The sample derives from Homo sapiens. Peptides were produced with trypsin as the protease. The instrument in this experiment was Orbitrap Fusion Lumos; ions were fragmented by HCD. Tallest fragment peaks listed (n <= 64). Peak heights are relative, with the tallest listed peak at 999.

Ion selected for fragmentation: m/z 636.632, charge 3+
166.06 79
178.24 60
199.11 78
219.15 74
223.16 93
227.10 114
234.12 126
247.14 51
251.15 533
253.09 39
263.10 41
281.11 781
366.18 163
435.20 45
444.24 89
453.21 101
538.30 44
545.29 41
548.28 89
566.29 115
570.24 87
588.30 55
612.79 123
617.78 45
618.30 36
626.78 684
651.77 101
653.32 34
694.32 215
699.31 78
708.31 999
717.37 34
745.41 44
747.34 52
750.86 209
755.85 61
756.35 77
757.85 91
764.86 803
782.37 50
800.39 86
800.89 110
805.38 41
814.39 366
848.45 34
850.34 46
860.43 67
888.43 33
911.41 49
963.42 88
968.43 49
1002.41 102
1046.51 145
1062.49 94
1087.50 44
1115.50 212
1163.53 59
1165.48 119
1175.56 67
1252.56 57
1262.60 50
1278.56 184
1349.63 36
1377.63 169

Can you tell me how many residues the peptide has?
It contains 16 residues.

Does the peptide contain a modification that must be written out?
None to report.

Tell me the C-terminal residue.
Aspartate, written D.

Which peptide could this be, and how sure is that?
LHDSISEEGFHYLVFD [high]

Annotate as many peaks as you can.
| m/z | ion |
|---|---|
| 281.11 | y(2) |
| 251.15 | b(2) |
| 366.18 | b(3) |
| 453.21 | b(4) |
| 566.29 | b(5) |
| 653.32 | b(6) |
| 782.37 | b(7) |
| 911.41 | b(8) |
| 968.43 | b(9) |
| 1115.50 | b(10) |
| 1252.56 | b(11) |
| 626.78 | b(11)++ |
| 708.31 | b(12)++ |
| 764.86 | b(13)++ |
| 814.39 | b(14)++ |
| 263.10 | y(2)-H2O |
| 435.20 | b(4)-H2O |
| 548.28 | b(5)-H2O |
| 617.78 | b(11)-H2O++ |
| 699.31 | b(12)-H2O++ |
| 755.85 | b(13)-H2O++ |
| 805.38 | b(14)-H2O++ |
| 223.16 | a(2) |
| 538.30 | a(5) |
| 1087.50 | a(10) |
| 219.15 | int. VF-CO |
| 247.14 | int. VF |
| 253.09 | int. HD |
| 756.35 | b(13)-H2O++ iso1 |

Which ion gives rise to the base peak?
The peak at m/z 708.31 comes from b(12)++, that is, the first 12 residues (LHDSISEEGFHY), charge 2+.

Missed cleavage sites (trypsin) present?
No missed sites.

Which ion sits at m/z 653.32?
The annotation at m/z 653.32 is b(6), which stands for the first 6 residues (LHDSIS), charge 1+.

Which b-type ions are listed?
b2, b3, b4, b5, b6, b7, b8, b9, b10, b11, b12, b13 and b14.